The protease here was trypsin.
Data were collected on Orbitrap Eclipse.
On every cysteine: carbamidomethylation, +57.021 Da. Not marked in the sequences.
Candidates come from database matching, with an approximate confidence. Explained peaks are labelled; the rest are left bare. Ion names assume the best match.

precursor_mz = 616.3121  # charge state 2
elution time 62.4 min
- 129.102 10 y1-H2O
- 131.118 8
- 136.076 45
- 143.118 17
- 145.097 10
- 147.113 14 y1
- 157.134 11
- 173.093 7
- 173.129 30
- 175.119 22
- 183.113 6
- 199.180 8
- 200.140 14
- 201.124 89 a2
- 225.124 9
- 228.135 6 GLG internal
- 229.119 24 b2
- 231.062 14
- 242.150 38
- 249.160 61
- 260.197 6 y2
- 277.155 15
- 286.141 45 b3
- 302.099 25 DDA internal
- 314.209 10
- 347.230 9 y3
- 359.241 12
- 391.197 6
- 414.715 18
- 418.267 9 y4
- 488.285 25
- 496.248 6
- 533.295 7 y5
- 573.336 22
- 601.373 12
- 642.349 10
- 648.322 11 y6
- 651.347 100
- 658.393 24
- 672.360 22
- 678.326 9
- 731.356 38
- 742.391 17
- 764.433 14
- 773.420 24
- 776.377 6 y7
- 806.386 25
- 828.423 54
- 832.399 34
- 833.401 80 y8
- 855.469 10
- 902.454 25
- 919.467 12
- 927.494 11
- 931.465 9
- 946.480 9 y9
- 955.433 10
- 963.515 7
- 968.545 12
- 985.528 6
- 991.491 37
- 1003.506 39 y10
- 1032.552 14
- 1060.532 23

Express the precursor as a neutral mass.
From (m/z − 1.00728) × 2 we get 1230.610 Da.

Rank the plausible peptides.
DLGLGQDDASIK
Match probability: 99%
Other candidates: n/a

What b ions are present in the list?
b2 and b3.

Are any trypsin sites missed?
Zero missed sites.

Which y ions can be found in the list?
y1, y2, y3, y4, y5, y6, y7, y8, y9 and y10.

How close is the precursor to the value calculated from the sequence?
With a calculated m/z of 616.3119, the error comes to +0.4 ppm.